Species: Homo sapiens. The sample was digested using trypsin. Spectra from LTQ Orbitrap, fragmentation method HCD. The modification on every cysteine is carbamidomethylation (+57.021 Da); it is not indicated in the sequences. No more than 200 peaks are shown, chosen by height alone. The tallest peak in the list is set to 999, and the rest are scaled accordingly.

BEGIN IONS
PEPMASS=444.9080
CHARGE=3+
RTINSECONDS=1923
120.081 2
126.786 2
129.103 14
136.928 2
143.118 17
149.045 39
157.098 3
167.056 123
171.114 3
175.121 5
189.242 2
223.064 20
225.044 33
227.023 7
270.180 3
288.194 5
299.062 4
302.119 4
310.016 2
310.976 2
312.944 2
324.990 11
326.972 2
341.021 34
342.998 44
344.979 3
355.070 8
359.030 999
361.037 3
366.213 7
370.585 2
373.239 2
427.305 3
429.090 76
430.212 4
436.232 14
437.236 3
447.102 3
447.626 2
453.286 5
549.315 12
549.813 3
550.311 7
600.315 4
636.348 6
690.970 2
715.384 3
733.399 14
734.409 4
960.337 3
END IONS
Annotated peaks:
120.081 immonium F
143.118 a2
171.114 b2
175.121 y1
436.232 y3
437.236 y3 isotope
453.286 b5
549.315 y4
600.315 b6
636.348 y5
715.384 y6-H2O
733.399 y6
734.409 y6 isotope
Assignment: GIKPGM(ox)PSIFNR
Estimated probability: 90%
Modified residues: oxidation on M6 | Elemental formula: C59H97N17O16S | Matched intensity: 6% | Protein's organism: Homo sapiens | Neutral mass: 1331.702 Da